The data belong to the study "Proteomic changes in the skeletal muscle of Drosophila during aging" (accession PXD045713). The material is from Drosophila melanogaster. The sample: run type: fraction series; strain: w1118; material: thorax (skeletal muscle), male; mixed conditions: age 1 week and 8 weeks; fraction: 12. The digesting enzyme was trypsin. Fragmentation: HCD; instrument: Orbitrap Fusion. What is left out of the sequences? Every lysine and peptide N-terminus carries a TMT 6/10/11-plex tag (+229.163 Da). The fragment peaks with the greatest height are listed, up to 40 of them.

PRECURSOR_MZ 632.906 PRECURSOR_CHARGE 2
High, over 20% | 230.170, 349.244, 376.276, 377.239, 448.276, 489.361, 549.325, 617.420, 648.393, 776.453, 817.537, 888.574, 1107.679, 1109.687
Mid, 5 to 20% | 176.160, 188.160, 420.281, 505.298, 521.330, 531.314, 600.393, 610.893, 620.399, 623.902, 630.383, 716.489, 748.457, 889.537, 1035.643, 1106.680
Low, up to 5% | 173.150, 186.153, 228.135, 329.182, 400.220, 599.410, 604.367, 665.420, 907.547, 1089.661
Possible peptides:
#1 FATVQIK: 99%
PTMs: only the fixed ones
Theoretical neutral mass: 1263.7957 Da
Share of listed intensity explained: 80%
Backbone bonds with an ion: 6 of 6
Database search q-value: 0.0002
From protein: Probable cytochrome P450 28a5 (Cyp28a5, Q9V419)
Location: 455-461
Taxon: Drosophila melanogaster
Neutral mass: 1263.797 Da
Peak assignments: {"228.135": "internal-VQ", "230.170": "tag ion", "329.182": "internal-TVQ", "349.244": "a1", "376.276": "y1", "377.239": "b1", "400.220": "internal-ATVQ", "420.281": "a2", "448.276": "b2", "489.361": "y2", "521.330": "a3", "531.314": "b3-H2O", "549.325": "b3", "599.410": "y3-H2O", "600.393": "y3-NH3", "617.420": "y3", "620.399": "a4", "623.902": "precursor-H2O++", "630.383": "b4-H2O", "648.393": "b4", "716.489": "y4", "748.457": "a5", "776.453": "b5", "817.537": "y5", "888.574": "y6", "889.537": "b6"}